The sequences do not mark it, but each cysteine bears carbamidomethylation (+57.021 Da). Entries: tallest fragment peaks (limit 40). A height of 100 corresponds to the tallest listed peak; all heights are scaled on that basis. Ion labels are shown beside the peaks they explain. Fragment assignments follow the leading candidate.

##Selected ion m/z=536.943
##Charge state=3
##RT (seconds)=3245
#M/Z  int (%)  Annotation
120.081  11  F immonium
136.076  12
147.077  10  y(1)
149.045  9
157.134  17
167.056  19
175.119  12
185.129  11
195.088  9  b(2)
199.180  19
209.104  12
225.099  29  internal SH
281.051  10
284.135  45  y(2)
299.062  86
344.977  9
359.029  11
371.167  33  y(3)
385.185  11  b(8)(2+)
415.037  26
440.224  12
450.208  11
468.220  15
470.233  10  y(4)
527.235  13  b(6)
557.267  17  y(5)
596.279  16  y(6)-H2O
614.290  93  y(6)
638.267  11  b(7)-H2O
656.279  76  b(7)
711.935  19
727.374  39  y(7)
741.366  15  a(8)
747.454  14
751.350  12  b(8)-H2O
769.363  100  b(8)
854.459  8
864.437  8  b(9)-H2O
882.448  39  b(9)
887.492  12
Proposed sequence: GHGGFAELLLGSVSHQ (prob. 99%)
Calculated monoisotopic mass: 1607.8056 Da
Intensity explained: 63%
Cleavages seen: 11 of 15
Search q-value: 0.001
Neutral mass: 1607.807 Da
Termini: one end was not made by the enzyme

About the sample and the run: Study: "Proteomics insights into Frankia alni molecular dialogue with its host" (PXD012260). Derived from Frankia alni ACN14a. Recorded for this sample: strain: ACN14a. Digestion was done with trypsin. Tandem mass spectra were obtained on Q Exactive.